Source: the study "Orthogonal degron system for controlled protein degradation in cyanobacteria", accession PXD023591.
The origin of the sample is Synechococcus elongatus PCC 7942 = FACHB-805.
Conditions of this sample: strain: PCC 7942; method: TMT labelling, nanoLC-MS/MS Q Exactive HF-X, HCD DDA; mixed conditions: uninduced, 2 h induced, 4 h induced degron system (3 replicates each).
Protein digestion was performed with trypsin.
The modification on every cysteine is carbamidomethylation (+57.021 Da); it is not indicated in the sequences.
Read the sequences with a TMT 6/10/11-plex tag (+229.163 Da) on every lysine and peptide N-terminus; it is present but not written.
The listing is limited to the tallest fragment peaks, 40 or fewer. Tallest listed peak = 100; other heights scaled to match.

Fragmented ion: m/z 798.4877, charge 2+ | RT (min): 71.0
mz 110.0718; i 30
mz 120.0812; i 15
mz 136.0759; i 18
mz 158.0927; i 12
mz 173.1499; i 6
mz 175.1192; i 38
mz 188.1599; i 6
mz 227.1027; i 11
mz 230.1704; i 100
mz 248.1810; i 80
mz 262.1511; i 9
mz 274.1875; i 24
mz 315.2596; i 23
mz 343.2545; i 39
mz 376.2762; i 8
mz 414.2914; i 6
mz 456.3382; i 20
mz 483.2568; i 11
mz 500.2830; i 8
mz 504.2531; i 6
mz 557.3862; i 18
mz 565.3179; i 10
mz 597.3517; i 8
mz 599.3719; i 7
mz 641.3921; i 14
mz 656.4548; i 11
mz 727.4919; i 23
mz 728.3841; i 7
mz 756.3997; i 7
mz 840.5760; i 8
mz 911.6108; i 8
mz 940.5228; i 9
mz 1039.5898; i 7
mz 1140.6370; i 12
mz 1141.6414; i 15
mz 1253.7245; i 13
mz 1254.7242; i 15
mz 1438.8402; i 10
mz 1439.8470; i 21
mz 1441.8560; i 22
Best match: LLTVAIAANPEVR (99%)
Calculated mass: 1594.9609 Da; Precursor error: -0.1 ppm; Share of listed intensity explained: 60%; Bond coverage: 10 of 12; Species: Synechococcus elongatus; Neutral mass: 1594.961 Da; Residues the ladder does not order: A8-N9, P10-E11
Marked peaks:
175.1192  y1+
274.1875  y2+
500.2830  y4+
756.3997  y7+
940.5228  y9+
1039.5898  y10+
1140.6370  y11+
1253.7245  y12+
343.2545  b1+
456.3382  b2+
557.3862  b3+
656.4548  b4+
727.4919  b5+
840.5760  b6+
911.6108  b7+
158.0927  y1-NH3+
483.2568  y4-NH3+
315.2596  a1+
227.1027  internal-PE
230.1704  cleaved tag
1141.6414  y11+ iso1
1254.7242  y12+ iso1